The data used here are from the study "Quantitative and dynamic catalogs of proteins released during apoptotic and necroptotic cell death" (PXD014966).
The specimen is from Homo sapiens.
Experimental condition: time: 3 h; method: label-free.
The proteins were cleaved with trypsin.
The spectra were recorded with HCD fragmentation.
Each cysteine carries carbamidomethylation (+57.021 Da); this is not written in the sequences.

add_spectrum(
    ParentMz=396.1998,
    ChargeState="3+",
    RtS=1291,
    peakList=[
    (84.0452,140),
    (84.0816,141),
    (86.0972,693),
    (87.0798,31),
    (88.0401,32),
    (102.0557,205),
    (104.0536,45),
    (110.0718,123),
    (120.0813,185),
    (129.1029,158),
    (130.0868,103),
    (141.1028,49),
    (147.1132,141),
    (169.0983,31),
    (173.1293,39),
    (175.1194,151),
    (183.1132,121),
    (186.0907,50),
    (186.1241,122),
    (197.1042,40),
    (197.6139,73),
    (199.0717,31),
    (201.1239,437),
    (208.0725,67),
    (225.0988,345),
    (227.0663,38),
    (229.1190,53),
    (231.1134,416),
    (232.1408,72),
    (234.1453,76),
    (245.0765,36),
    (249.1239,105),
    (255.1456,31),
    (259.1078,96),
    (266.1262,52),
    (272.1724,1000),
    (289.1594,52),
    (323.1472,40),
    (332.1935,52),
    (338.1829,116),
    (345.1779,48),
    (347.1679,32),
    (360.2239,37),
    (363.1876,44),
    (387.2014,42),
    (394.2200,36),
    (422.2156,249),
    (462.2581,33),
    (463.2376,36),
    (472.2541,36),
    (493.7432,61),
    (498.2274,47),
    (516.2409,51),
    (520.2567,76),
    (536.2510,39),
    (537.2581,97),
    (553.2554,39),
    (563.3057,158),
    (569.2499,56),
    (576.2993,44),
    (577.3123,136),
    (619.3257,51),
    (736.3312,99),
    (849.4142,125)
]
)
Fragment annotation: 86.0972 [imm L/I], 201.1239 [b2], 129.1029 [y1-H2O], 84.0816 [imm K-NH3], 147.1132 [y1], 849.4142 [y7], 110.0718 [imm H], 183.1132 [b2-H2O], 338.1829 [b3], 130.0868 [y1-NH3], 736.3312 [y6], 537.2581 [y9 2+], 493.7432 [y8 2+], 576.2993 [y5], 173.1293 [a2], 360.2239 [y3], 88.0401 [imm D]
Proposed peptides: {"ISHICTDNVK": "99%"}
Modifications: only the fixed ones
Formula: C49H83N15O17S
Theoretical neutral mass: 1185.5812 Da
Bond coverage: 7 of 9
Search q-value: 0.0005
Taxon: Homo sapiens
Order taken from the database: T6-D7, N8-V9